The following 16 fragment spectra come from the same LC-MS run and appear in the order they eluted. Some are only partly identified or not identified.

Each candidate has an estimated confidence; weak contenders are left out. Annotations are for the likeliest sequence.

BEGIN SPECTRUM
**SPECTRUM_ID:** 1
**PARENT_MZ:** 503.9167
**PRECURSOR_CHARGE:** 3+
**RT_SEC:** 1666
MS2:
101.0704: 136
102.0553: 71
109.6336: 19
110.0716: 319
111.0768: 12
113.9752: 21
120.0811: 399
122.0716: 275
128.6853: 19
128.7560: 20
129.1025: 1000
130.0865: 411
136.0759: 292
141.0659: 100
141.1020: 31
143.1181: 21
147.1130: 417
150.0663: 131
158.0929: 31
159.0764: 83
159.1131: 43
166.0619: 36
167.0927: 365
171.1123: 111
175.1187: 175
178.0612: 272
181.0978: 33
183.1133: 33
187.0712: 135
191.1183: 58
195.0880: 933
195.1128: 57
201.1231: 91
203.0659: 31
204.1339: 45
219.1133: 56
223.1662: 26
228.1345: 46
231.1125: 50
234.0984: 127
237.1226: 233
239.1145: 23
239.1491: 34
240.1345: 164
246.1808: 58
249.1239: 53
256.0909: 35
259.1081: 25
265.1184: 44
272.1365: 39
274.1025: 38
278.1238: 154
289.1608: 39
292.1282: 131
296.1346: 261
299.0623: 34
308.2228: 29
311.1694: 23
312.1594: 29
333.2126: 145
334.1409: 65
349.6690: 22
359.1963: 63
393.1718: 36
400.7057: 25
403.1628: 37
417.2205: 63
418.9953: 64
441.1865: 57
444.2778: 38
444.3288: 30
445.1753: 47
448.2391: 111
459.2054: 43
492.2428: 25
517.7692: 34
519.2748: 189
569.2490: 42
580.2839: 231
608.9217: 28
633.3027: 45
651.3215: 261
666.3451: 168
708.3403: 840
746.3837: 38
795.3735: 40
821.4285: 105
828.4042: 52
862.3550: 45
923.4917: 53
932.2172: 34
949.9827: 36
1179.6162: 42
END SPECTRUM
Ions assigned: 147.1130 [y(1)]; 246.1808 [y(2)]; 333.2126 [y(3)]; 448.2391 [y(4)]; 519.2748 [y(5)]; 666.3451 [y(6)]; 795.3735 [y(7)]; 923.4917 [y(8)]; 195.0880 [b(2)]; 296.1346 [b(3)]; 459.2054 [b(4)]; 129.1025 [y(1)-H2O]; 130.0865 [y(1)-NH3]; 517.7692 [y(9)-NH3^2]; 278.1238 [b(3)-H2O]; 441.1865 [b(4)-H2O]; 569.2490 [b(5)-H2O]; 349.6690 [b(6)-NH3^2]; 167.0927 [a(2)]; 191.1183 [internal FA-CO]; 203.0659 [internal DS]; 219.1133 [internal FA]; 237.1226 [internal TY-CO]; 239.1145 [internal HT]; 256.0909 [internal ADS-H2O]; 265.1184 [internal TY]; 274.1025 [internal ADS]; 292.1282 [internal YQ]; 334.1409 [internal FAD]; 101.0704 [immonium Q]; 102.0553 [immonium E]; 110.0716 [immonium H]; 120.0811 [immonium F]; 136.0759 [immonium Y]; 111.0768 [immonium H M+1]
Best candidate: GHTYQKEFADSVK
Reliability: confident, 99%
Mods: none
Calculated monoisotopic mass: 1508.7260 Da
Apparently also in the isolation window: ADLGAYQNR, 2+, precursor 504.25. Ions: 175.1187 [y(1)]; 187.0712 [b(2)]; 289.1608 [y(2)]; 417.2205 [y(3)]; 580.2839 [y(4)]; 651.3215 [y(5)]; 708.3403 [y(6)]; 821.4285 [y(7)]

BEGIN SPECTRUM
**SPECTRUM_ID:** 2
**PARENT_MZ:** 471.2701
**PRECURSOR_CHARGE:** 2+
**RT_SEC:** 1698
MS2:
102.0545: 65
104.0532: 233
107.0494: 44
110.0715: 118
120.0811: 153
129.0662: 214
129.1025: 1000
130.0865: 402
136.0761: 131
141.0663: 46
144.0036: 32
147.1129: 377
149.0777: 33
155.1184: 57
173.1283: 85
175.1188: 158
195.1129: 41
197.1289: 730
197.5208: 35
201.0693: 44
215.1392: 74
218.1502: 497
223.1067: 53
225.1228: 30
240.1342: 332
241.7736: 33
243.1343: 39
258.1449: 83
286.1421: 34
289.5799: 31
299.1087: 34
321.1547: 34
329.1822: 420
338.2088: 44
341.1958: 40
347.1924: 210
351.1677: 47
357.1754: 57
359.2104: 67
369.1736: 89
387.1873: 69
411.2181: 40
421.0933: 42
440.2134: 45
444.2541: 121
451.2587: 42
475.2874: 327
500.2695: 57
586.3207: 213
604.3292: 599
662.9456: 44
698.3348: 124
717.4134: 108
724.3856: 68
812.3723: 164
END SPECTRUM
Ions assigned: 147.1129 [y(1)]; 218.1502 [y(2)]; 347.1924 [y(3)]; 475.2874 [y(4)]; 604.3292 [y(5)]; 717.4134 [y(6)]; 359.2104 [y(6)^2]; 225.1228 [b(2)]; 338.2088 [b(3)]; 724.3856 [b(6)]; 129.1025 [y(1)-H2O]; 130.0865 [y(1)-NH3]; 329.1822 [y(3)-H2O]; 586.3207 [y(5)-H2O]; 197.1289 [a(2)]; 215.1392 [internal IE-CO]; 240.1342 [internal EK-H2O]; 243.1343 [internal IE]; 258.1449 [internal EK]; 369.1736 [internal EKE-H2O]; 387.1873 [internal EKE]; 500.2695 [internal IEKE]; 102.0545 [immonium E]
Best candidate: (pyro)-QIIEKEAK
Reliability: confident, 99%
Mods: cyclisation to pyroglutamate on the N-terminus
Calculated monoisotopic mass: 940.5229 Da

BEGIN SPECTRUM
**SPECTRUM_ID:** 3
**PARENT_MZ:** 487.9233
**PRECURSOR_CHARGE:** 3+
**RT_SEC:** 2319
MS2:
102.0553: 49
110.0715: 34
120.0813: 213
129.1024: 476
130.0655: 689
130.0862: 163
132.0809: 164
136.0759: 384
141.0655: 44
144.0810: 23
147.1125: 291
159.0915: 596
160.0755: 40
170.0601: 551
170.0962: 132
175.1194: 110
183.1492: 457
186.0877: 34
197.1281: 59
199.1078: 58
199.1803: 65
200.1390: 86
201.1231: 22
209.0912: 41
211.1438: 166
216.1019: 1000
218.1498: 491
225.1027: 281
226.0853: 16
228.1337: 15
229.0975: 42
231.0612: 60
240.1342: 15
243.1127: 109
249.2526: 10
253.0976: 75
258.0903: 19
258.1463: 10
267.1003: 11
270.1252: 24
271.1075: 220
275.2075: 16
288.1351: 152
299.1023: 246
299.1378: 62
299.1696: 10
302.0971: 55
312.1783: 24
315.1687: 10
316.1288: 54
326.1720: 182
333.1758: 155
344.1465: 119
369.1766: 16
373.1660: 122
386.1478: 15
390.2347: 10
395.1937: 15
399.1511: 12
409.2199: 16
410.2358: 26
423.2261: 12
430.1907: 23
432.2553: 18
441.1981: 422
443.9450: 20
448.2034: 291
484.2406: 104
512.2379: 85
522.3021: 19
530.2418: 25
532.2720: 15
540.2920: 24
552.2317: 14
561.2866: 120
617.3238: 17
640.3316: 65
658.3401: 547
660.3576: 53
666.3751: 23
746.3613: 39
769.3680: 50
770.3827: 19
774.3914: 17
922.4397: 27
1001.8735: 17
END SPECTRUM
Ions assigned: no ion series assigned
Best candidate: unidentified

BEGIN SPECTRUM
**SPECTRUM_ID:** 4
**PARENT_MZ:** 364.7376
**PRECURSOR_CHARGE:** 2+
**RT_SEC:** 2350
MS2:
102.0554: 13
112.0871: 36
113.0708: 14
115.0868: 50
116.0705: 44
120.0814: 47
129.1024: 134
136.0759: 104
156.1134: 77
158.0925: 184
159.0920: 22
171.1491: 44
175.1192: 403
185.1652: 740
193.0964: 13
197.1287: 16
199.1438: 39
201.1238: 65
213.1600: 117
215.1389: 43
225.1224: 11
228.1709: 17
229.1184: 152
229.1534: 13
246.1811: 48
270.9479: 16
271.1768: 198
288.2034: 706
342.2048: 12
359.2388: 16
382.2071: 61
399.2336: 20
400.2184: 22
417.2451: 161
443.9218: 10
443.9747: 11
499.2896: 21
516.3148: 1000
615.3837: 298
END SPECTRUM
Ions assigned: 246.1811 [y(2)]; 516.3148 [y(5)]; 615.3837 [y(6)]; 213.1600 [b(2)]; 129.1024 [y(1)-H2O]; 228.1709 [y(2)-H2O]; 229.1534 [y(2)-NH3]; 499.2896 [y(5)-NH3]; 185.1652 [a(2)]; 171.1491 [internal VV-CO]; 199.1438 [internal VV]
Best candidate: IVNGVVK
Reliability: unlikely, 30%
Other candidates: none of these - likely, 70%

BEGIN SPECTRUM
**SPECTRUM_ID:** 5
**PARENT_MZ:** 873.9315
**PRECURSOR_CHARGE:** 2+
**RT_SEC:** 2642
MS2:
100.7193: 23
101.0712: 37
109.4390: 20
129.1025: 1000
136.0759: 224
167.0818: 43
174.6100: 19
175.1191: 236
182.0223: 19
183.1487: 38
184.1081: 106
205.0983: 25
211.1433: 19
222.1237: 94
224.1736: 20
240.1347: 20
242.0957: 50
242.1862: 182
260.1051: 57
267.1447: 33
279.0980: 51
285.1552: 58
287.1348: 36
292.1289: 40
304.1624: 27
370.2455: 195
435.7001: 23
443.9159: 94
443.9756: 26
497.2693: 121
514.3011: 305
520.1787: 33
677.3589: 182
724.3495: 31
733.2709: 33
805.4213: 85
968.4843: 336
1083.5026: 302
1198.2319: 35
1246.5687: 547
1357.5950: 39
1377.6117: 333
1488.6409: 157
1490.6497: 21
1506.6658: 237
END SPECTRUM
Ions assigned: 175.1191 [y(1)]; 304.1624 [y(2)]; 514.3011 [y(4)]; 677.3589 [y(5)]; 805.4213 [y(6)]; 968.4843 [y(7)]; 1083.5026 [y(8)]; 1246.5687 [y(9)]; 1377.6117 [y(10)]; 242.1862 [b(2)]; 370.2455 [b(3)]; 287.1348 [y(2)-NH3]; 497.2693 [y(4)-NH3]; 1488.6409 [y(11)-NH3]; 224.1736 [b(2)-H2O]; 183.1487 [internal PI-CO]; 211.1433 [internal PI]; 260.1051 [internal QM]; 279.0980 [internal YD]; 292.1289 [internal YQ]; 101.0712 [immonium Q]; 136.0759 [immonium Y]
Best candidate: LKQMYDYQYPIER
Reliability: confident, 99%
Mods: none
Calculated monoisotopic mass: 1745.8447 Da

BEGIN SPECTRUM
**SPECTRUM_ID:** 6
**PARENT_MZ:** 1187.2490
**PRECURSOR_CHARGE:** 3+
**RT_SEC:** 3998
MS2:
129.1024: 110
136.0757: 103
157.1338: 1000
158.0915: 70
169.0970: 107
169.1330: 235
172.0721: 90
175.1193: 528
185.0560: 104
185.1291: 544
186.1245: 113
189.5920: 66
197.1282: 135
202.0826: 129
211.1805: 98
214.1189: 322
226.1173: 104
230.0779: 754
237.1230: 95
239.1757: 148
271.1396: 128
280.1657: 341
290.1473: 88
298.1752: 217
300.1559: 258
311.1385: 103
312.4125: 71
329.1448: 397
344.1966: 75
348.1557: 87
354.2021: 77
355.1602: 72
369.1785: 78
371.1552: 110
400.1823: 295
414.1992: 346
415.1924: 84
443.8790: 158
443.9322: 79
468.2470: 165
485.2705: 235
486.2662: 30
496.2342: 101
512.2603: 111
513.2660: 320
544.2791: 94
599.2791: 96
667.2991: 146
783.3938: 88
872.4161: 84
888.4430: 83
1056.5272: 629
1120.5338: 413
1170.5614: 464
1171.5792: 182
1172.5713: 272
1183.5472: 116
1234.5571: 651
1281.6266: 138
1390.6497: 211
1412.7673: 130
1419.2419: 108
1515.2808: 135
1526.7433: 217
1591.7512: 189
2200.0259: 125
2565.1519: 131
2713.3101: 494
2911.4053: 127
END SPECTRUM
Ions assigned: 175.1193 [y(1)]; 290.1473 [y(2)]; 1120.5338 [y(10)]; 185.1291 [b(2)]; 300.1559 [b(3)]; 414.1992 [b(4)]; 513.2660 [b(5)]; 783.3938 [b(8)]; 158.0915 [y(1)-NH3]; 486.2662 [y(4)-CH4SO]; 888.4430 [y(8)-CH4SO]; 1056.5272 [y(10)-CH4SO]; 157.1338 [a(2)]; 485.2705 [a(5)]; 271.1396 [internal NVG]; 280.1657 [internal PVT-H2O]; 298.1752 [internal PVT]; 329.1448 [internal DNV]; 136.0757 [immonium Y]
Best candidate: AIDNVGNVSEPVTYTFYVDKINPASSVEM(ox)IDR
Reliability: probable, 90%
Mods: oxidation on M29
Calculated monoisotopic mass: 3558.7188 Da

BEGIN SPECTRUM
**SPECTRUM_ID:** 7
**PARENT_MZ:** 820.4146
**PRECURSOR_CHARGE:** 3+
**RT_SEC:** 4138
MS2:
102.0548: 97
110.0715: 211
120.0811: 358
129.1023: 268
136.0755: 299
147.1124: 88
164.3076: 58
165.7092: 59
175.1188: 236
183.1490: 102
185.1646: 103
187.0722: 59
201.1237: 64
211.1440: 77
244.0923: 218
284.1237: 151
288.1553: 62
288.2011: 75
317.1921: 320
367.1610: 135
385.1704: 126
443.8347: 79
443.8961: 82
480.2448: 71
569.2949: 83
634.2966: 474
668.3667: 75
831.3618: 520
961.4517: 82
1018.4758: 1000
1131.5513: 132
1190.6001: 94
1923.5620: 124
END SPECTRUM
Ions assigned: 175.1188 [y(1)]; 317.1921 [y(3)]; 634.2966 [y(6)]; 961.4517 [y(10)]; 1018.4758 [y(11)]; 1131.5513 [y(12)]; 187.0722 [b(2)]; 385.1704 [b(4)]; 367.1610 [b(4)-H2O]; 480.2448 [b(5)-H2O]; 183.1490 [internal PL-CO]; 211.1440 [internal PL]; 284.1237 [internal PAD]; 569.2949 [internal PADTIA]; 136.0755 [immonium Y]
Best candidate: ADTPLYPADTIAVIGGGNVAMDAAR
Reliability: probable, 85%
Other candidates: none of these - unlikely, 15%
Mods: none
Calculated monoisotopic mass: 2458.2162 Da

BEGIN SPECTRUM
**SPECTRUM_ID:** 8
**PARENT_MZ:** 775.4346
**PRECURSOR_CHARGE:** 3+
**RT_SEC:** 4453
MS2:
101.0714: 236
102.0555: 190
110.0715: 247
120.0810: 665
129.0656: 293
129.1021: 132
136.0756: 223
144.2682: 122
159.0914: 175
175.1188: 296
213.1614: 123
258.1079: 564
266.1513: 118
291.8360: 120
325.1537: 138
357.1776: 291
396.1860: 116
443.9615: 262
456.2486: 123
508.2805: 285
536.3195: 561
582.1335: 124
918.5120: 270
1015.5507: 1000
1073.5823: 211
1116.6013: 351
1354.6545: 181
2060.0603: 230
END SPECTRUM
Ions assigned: 175.1188 [y(1)]; 536.3195 [y(4)]; 918.5120 [y(8)]; 1015.5507 [y(9)]; 508.2805 [y(9)^2]; 1116.6013 [y(10)]; 129.0656 [b(2)]; 258.1079 [b(3)]; 357.1776 [b(4)]; 456.2486 [b(5)]; 101.0714 [a(2)]; 213.1614 [internal VL]; 266.1513 [internal PPA]; 102.0555 [immonium E]; 120.0810 [immonium F]
Best candidate: GAEVVLISGPTAITPPAVDTFIR
Reliability: probable, 90%
Mods: none
Calculated monoisotopic mass: 2323.2787 Da

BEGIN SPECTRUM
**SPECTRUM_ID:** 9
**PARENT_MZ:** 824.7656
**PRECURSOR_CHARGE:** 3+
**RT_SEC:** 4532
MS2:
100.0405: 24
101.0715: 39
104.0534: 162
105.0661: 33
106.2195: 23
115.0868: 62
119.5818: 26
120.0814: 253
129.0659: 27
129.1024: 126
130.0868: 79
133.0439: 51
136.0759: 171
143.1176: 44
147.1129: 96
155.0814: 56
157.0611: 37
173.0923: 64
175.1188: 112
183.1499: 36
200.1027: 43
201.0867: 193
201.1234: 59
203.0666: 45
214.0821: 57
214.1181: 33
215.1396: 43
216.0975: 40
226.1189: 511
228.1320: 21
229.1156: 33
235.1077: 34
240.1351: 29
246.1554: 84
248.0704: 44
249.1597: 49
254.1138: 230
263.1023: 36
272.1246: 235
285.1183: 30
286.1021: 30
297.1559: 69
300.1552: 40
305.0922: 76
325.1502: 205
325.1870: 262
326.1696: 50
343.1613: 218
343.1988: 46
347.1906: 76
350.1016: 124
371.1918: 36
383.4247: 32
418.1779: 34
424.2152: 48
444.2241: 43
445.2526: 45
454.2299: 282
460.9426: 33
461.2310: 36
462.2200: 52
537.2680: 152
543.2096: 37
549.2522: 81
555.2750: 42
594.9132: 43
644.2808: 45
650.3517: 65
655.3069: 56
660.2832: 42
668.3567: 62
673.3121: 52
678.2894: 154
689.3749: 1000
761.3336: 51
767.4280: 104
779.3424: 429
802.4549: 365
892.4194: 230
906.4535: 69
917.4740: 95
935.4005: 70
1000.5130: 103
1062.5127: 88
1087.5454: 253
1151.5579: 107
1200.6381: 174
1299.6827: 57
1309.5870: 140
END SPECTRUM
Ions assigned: 175.1188 [y(1)]; 246.1554 [y(2)]; 445.2526 [y(4)]; 689.3749 [y(6)]; 802.4549 [y(7)]; 917.4740 [y(8)]; 1151.5579 [y(10)]; 201.0867 [b(2)]; 272.1246 [b(3)]; 343.1613 [b(4)]; 1087.5454 [y(10)-CH4SO]; 1200.6381 [y(11)-CH4SO]; 254.1138 [b(3)-H2O]; 325.1502 [b(4)-H2O]; 424.2152 [b(5)-H2O]; 173.0923 [a(2)]; 214.1181 [internal AAA]; 325.1870 [internal VPQ]; 326.1696 [internal DLP]; 350.1016 [internal SM(ox)D]; 444.2241 [internal PFAQ]; 454.2299 [internal PQVE]; 555.2750 [internal PQVET]; 668.3567 [internal PQVETI]; 101.0715 [immonium Q]; 104.0534 [immonium M]; 120.0814 [immonium F]
Best candidate: EAAAVPQVETIVLSM(ox)DLPFAQAR
Reliability: probable, 90%
Mods: oxidation on M15
Calculated monoisotopic mass: 2471.2730 Da
Apparently also in the isolation window: TNSEQLFDMVSC(cam)GLLTESDAEK, 3+, precursor 825.37. Ions: 147.1129 [y(1)]; 216.0975 [b(2)]; 347.1906 [y(3)]; 462.2200 [y(4)]; 549.2522 [y(5)]; 673.3121 [b(6)]; 678.2894 [y(6)]; 779.3424 [y(7)]; 892.4194 [y(8)]; 1309.5870 [y(12)]

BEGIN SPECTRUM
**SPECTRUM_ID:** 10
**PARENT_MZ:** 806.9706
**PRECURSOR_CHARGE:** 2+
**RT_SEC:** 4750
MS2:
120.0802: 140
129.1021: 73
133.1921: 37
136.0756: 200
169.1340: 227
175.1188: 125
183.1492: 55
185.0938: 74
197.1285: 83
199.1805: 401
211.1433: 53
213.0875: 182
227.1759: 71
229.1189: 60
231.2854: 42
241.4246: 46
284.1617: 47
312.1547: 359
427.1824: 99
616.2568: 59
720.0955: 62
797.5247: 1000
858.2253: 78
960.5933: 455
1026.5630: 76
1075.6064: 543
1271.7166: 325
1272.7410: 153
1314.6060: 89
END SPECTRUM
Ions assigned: 175.1188 [y(1)]; 797.5247 [y(7)]; 960.5933 [y(8)]; 1075.6064 [y(9)]; 1271.7166 [y(11)]; 227.1759 [b(2)]; 1026.5630 [b(9)]; 199.1805 [a(2)]; 169.1340 [internal PV-CO]; 183.1492 [internal PI-CO]; 185.0938 [internal DP-CO]; 197.1285 [internal PV]; 211.1433 [internal PI]; 213.0875 [internal DP]; 229.1189 [internal ID]; 312.1547 [internal DPV]; 427.1824 [internal DPVD]; 136.0756 [immonium Y]
Best candidate: LIDPVDYPILSVLR
Reliability: confident, 99%
Mods: none
Calculated monoisotopic mass: 1611.9236 Da

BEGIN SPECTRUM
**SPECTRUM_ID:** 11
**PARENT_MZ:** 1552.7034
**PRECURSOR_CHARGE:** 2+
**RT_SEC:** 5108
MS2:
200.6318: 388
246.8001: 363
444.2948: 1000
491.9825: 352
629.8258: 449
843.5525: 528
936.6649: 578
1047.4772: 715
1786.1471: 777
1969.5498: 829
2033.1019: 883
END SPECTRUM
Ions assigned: no ion series assigned
Best candidate: no peptide assigned

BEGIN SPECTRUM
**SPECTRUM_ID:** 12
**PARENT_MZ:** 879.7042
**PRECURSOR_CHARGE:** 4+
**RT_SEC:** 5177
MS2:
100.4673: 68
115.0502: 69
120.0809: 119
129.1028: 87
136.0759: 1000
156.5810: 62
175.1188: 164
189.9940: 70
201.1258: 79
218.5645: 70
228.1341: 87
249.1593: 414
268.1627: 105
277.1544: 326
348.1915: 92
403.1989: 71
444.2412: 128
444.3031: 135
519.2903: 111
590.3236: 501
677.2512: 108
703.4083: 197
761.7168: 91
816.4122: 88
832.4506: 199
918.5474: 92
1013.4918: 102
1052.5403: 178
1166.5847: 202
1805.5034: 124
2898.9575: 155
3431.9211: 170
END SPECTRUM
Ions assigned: 175.1188 [y(1)]; 519.2903 [y(5)]; 590.3236 [y(6)]; 703.4083 [y(7)]; 832.4506 [y(8)]; 1052.5403 [y(10)]; 1166.5847 [y(11)]; 277.1544 [b(2)]; 348.1915 [b(3)]; 249.1593 [a(2)]; 228.1341 [internal LN]; 136.0759 [immonium Y]
Best candidate: YLATLETNQAEVKGDLYDLVLNGYELASGSIR
Reliability: probable, 90%
Mods: none
Calculated monoisotopic mass: 3514.7831 Da

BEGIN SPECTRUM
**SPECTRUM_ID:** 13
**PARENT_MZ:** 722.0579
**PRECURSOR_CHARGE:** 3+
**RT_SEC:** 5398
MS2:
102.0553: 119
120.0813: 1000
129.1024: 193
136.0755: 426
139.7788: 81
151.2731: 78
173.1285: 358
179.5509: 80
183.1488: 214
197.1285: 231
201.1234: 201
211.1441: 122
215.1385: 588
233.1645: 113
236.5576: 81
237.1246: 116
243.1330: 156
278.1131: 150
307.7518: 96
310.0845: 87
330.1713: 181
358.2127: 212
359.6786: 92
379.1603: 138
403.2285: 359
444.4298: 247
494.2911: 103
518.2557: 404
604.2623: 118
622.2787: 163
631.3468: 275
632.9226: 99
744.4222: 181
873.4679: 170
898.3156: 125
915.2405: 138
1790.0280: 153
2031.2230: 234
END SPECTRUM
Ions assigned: 403.2285 [y(4)]; 518.2557 [y(5)]; 744.4222 [y(7)]; 873.4679 [y(8)]; 243.1330 [b(2)]; 129.1024 [y(1)-H2O]; 201.1234 [y(2)-NH3]; 604.2623 [b(5)-NH3]; 102.0553 [a(1)]; 215.1385 [a(2)]; 183.1488 [internal PL-CO]; 211.1441 [internal PL]; 278.1131 [internal YN]; 358.2127 [internal PLF]; 379.1603 [internal TYN]; 120.0813 [immonium F]; 136.0755 [immonium Y]
Best candidate: ELTYNPLFISLEIIDANAK
Reliability: probable, 90%
Mods: none
Calculated monoisotopic mass: 2163.1463 Da

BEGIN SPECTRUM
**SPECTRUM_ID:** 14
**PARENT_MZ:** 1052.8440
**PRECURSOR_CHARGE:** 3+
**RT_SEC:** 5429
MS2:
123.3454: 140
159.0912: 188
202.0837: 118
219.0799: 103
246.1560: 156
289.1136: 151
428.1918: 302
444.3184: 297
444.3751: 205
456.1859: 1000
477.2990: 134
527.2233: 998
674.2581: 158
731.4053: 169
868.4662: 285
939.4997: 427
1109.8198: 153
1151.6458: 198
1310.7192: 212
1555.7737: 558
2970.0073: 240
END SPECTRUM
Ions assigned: 246.1560 [y(2)]; 731.4053 [y(7)]; 868.4662 [y(8)]; 939.4997 [y(9)]; 1151.6458 [y(11)]; 1555.7737 [y(15)]; 456.1859 [b(4)]; 527.2233 [b(5)]; 674.2581 [b(6)]; 428.1918 [a(4)]; 202.0837 [internal SN]; 219.0799 [internal AM(ox)]; 289.1136 [internal SNS]; 159.0912 [immonium W]
Best candidate: (pyro)-QTGWAM(ox)LASNSVQEVMDSAVIAHAATLEAR
Reliability: probable, 85%
Other candidates: none of these - unlikely, 15%
Mods: cyclisation to pyroglutamate on the N-terminus and oxidation on M6
Calculated monoisotopic mass: 3155.5016 Da

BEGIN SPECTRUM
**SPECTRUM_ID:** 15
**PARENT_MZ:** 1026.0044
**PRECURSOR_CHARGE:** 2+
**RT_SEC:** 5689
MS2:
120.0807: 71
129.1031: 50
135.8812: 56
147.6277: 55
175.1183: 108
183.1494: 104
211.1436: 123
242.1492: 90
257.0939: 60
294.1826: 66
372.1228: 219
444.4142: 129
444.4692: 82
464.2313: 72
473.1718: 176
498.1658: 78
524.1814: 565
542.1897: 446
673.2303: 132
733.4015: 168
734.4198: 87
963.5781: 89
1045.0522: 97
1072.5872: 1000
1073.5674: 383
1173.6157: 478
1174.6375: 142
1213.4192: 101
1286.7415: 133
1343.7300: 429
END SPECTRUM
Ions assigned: 175.1183 [y(1)]; 464.2313 [y(4)]; 733.4015 [y(7)]; 1072.5872 [y(10)]; 1173.6157 [y(11)]; 1343.7300 [y(13)]
Best candidate: C(cam)IDTSMGLTPLEGLVMGTR
Reliability: probable, 90%
Mods: carbamidomethylation on C1
Calculated monoisotopic mass: 2049.9897 Da

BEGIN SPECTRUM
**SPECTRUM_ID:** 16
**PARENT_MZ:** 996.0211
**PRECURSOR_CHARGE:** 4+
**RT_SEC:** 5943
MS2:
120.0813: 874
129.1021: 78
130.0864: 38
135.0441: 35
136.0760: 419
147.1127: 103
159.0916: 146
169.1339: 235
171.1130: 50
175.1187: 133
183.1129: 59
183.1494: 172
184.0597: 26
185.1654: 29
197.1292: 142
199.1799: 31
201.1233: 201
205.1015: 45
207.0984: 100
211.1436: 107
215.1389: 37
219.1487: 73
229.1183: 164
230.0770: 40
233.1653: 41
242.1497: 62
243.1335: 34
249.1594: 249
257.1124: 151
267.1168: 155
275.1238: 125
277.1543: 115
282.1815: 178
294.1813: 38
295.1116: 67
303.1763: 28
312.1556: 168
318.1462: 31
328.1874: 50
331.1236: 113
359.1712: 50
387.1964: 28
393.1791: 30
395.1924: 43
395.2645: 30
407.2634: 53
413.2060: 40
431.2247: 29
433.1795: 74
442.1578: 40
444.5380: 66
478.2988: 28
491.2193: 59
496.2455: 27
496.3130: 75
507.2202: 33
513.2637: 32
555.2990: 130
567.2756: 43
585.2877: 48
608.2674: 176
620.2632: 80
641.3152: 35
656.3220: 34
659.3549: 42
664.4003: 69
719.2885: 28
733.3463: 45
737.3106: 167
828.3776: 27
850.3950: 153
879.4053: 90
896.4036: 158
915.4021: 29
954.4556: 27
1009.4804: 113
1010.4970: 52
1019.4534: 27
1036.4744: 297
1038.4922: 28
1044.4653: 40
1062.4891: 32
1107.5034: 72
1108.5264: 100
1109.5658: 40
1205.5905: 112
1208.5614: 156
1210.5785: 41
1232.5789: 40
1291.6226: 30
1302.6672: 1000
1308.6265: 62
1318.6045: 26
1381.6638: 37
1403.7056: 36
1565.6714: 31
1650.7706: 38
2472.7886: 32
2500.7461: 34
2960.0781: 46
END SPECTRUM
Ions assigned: 175.1187 [y(1)]; 491.2193 [y(4)]; 620.2632 [y(5)]; 733.3463 [y(6)]; 896.4036 [y(7)]; 1302.6672 [y(11)]; 1403.7056 [y(12)]; 277.1543 [b(2)]; 954.4556 [b(8)]; 496.2455 [y(8)-H2O^2]; 249.1594 [a(2)]; 282.1815 [internal PIA]; 294.1813 [internal PPV]; 328.1874 [internal IVD]; 331.1236 [internal ENS]; 395.2645 [internal PIAL]; 407.2634 [internal PPVI]; 496.3130 [internal PIALT]; 136.0760 [immonium Y]
Best candidate: LYYTALDNVGNLTPIALTSVIVDMTPPVIYLENSDR
Reliability: probable, 90%
Mods: none
Calculated monoisotopic mass: 3980.0493 Da
Apparently also in the isolation window: VEPVDTTAAGDSFIGAFVTAWLETNDMK, 3+, precursor 995.81. Ions: 147.1127 [y(1)]; 229.1183 [b(2)]; 393.1791 [y(3)]; 507.2202 [y(4)]; 608.2674 [y(5)]; 641.3152 [b(6)]; 737.3106 [y(6)]; 850.3950 [y(7)]; 1036.4744 [y(8)]; 1208.5614 [y(10)]

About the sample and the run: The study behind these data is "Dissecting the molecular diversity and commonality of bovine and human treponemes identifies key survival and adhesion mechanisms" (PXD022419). Sample conditions: material: cell pellet. The digest was prepared with trypsin. The instrument was Q Exactive.